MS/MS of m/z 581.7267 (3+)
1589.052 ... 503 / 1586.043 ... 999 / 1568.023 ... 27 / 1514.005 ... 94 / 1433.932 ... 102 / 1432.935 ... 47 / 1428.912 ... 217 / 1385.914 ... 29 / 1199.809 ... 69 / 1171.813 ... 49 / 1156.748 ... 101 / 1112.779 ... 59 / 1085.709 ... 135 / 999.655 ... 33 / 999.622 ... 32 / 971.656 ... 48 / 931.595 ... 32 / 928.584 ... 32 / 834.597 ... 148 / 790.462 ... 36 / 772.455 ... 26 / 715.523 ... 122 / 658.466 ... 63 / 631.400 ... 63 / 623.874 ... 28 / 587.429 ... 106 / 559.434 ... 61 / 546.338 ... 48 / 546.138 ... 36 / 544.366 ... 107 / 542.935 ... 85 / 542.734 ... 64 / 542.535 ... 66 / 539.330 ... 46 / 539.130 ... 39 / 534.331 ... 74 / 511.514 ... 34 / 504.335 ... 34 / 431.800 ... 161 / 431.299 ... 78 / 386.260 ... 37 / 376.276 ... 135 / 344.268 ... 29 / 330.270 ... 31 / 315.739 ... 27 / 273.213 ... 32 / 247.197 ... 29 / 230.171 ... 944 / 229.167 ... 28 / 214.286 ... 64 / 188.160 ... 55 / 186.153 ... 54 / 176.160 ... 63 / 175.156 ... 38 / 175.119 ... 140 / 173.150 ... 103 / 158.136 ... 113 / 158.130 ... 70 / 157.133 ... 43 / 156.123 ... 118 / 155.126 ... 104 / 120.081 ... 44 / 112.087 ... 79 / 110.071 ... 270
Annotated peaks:
  376.276 y1
  544.366 y3
  631.400 y4
  1085.709 y6
  1156.748 y7
  587.429 b1
  658.466 b2
  1112.779 b4
  1199.809 b5
  559.434 a1
  1171.813 a5
  230.171 intact tag
Best candidate: [+229.1629]-K[+229.1629]APK[+229.1629]SPAK[+229.1629]
Reliability: strong
Mods: a TMT 6/10/11-plex tag on the N-terminus, a TMT 6/10/11-plex tag on K1, a TMT 6/10/11-plex tag on K4 and a TMT 6/10/11-plex tag on K8 | Chemical formula: C69[13C]16H147N15[15N]4O18 | Calculated monoisotopic mass: 1742.1590 Da | Precursor error: -0.4 ppm | Taxon: Homo sapiens | Residues the ladder does not order: P3-K4, P6-A7

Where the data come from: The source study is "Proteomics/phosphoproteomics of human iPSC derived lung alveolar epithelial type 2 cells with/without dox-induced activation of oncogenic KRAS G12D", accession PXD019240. In terms of species, the sample is from Homo sapiens. Sample details: strain: iPSC line with NKX2-1 GFP and SFTPC tdTomato reporters; material: iPSC-derived alveolar epithelial type 2 cells; genotype: doxycycline-inducible KRAS G12D in AAVS1; extract: phosphopeptide enrichment; tmt mix: doxycycline vs vehicle. The proteins underwent trypsin digestion. Data were collected on Q Exactive HF-X. These are deconvoluted peaks, so an ion of higher charge, the precursor included, can appear at its 1+ m/z.